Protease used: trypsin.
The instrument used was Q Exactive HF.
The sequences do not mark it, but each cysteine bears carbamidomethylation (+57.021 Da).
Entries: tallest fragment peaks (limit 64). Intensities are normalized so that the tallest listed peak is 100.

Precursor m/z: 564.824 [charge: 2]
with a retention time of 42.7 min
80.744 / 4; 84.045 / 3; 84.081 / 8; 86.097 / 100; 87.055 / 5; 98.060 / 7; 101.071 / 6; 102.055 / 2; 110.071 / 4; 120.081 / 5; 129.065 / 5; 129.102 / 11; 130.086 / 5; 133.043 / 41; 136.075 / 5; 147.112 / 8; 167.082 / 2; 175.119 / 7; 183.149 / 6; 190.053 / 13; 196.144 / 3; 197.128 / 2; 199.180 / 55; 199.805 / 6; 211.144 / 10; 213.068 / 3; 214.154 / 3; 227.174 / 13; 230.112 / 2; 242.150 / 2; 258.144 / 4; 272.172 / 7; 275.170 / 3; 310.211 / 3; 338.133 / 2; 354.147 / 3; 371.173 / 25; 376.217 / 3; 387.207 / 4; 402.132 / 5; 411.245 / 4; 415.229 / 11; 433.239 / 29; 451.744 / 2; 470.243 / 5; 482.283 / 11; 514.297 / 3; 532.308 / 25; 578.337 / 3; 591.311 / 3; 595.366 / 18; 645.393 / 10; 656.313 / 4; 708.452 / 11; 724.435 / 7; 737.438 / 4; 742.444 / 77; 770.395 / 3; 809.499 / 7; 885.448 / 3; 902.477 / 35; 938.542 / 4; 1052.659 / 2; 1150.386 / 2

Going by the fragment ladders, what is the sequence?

Precursor (2+) at m/z 564.824: neutral mass 1127.633 Da.

The y ladder begins at 19.018 (water plus a proton) and is read from the C-terminus:
y1 147.112: +128.094 = K
y2 275.170: +128.058 = Q
y3 376.217: +101.047 = T
y4 433.239: +57.022 = G
y5 532.308: +99.069 = V
y6 645.393: +113.085 = L/I
y7 742.444: +97.051 = P
y8 902.477: +160.033 = C(+57.02)
The last y ion falls 226.16 short of MH+, which corresponds to maybe L/I + L/I

b series, N-terminal residue first, counted from a proton (1.007):
b2 227.174: +226.167 = maybe L/I + L/I
b3 387.207: +160.033 = C(+57.02)

Result: [226.167]CPLVGTQK, incomplete where a mass is shown. Mass does not tell L from I, so L stands for either.

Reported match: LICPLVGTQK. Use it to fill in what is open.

The gap of 226.167 is LI, calculated 226.168.
Peptide mass: 1127.637 Da (calculated).

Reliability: firm
Peak labels: 86.097 -> Imm-L/I, 742.444 -> y7, 199.180 -> a2, 133.043 -> Imm-C(cam), 902.477 -> y8, 433.239 -> y4, 532.308 -> y5, 371.173 -> int ICP, 227.174 -> b2, 129.102 -> y1-H2O, 415.229 -> y4-H2O, 645.393 -> y6, 211.144 -> int PL, 84.081 -> Imm-K-NH3, 147.112 -> y1, 724.435 -> y7-H2O, 183.149 -> int PL-CO, 101.071 -> Imm-Q, 470.243 -> int CPLV, 130.086 -> y1-NH3, 258.144 -> y2-NH3, 387.207 -> b3, 376.217 -> y3, 275.170 -> y2, 885.448 -> y8-NH3, 310.211 -> int PLV, 514.297 -> y5-H2O, 84.045 -> Imm-Q-NH3, 451.744 -> y8^2, 230.112 -> int TQ